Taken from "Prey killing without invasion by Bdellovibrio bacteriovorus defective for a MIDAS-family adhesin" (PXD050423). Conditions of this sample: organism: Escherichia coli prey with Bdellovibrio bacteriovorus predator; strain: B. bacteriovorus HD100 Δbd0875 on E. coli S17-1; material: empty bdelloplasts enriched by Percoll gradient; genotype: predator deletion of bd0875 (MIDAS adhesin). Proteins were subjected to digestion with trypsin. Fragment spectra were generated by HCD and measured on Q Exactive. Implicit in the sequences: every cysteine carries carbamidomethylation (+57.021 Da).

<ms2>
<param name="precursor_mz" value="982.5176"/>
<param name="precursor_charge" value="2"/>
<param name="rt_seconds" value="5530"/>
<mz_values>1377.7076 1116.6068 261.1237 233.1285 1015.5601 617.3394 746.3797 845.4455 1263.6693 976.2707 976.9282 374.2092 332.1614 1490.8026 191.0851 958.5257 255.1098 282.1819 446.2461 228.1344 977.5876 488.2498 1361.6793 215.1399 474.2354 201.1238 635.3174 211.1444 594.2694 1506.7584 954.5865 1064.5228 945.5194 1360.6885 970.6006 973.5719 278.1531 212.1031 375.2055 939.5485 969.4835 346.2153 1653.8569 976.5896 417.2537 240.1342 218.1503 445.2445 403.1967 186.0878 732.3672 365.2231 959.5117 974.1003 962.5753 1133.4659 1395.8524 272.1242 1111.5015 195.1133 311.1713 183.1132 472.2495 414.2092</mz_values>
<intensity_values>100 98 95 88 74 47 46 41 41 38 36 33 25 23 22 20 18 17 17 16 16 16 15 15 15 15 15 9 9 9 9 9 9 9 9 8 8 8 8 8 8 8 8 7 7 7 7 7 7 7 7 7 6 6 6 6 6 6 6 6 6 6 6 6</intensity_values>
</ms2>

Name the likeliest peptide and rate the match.
AAAPYINFTGLVESGANLR
Match probability: 98%
Other candidates: none

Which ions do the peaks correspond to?
AN internal	186.0878
IN internal	228.1344
PY-CO internal	233.1285
AAP internal	240.1342
PY internal	261.1237
b4	311.1713
APY internal	332.1614
PYI internal	374.2092
INF internal	375.2055
AAPY internal	403.1967
APYI internal	445.2445
b5	474.2354
PYIN internal	488.2498
y6	617.3394
PYINF internal	635.3174
y7	746.3797
y8	845.4455
y9	958.5257
y10	1015.5601
y11	1116.6068
y12	1263.6693
y13-NH3	1360.6885
y13	1377.7076
y14	1490.8026
y15	1653.8569

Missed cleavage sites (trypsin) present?
Missed cleavages: none.

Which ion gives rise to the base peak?
At m/z 1377.7076: y13, corresponding to the last 13 residues (NFTGLVESGANLR), charge 1+.

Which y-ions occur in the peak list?
y6, y7, y8, y9, y10, y11, y12, y13, y14 and y15.

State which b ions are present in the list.
b4 and b5.